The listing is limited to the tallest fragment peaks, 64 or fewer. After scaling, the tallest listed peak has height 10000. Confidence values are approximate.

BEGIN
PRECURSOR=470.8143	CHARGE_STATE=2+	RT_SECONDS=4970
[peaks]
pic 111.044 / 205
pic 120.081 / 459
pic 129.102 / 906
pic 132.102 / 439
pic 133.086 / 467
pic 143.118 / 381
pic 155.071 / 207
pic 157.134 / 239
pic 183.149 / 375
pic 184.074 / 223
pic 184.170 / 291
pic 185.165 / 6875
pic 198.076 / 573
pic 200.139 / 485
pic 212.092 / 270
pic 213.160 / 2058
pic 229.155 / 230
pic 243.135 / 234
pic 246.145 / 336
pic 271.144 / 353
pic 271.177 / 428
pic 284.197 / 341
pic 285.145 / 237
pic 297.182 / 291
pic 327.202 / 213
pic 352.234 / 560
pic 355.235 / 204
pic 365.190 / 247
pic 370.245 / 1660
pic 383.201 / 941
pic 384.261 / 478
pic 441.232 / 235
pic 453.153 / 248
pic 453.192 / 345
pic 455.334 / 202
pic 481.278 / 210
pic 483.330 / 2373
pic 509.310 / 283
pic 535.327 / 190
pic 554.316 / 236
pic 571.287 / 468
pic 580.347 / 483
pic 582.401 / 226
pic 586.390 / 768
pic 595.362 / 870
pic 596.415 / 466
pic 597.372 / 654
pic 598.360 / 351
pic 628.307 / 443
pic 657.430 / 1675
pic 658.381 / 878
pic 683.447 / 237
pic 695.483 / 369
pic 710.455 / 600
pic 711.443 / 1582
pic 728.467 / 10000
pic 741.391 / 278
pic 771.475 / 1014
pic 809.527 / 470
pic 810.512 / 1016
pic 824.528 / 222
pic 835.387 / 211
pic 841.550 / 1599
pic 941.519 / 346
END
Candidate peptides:
#1 VLAAKVLNL: 99%
PTMs: none
Elemental formula: C44H81N11O11
Intensity explained: 65%
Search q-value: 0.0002
Precursor neutral mass: 939.614 Da
Order not shown by the fragments: none
Marked peaks: {"132.102": "y1", "185.165": "a2", "200.139": "int(AK)", "213.160": "b2", "246.145": "y2", "271.177": "int(AAK)", "284.197": "b3", "327.202": "int(VLN)", "355.235": "b4", "370.245": "int(AAKV)", "384.261": "int(LAAK)", "455.334": "a5", "483.330": "b5", "582.401": "b6", "586.390": "y5", "657.430": "y6", "695.483": "b7", "711.443": "y7-NH3", "728.467": "y7", "809.527": "b8", "824.528": "y8-NH3", "841.550": "y8"}

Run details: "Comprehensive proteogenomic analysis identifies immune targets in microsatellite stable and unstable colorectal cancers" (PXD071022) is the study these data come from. The sample was prepared from Homo sapiens. Sample details: material: primary tumor tissue (colon); clinical group: colorectal adenocarcinoma; extract: HLA class I peptides (W6/32 immunoprecipitation). No protease step here; the peptides were measured undigested. The experiment used Orbitrap Ascend as its mass spectrometer.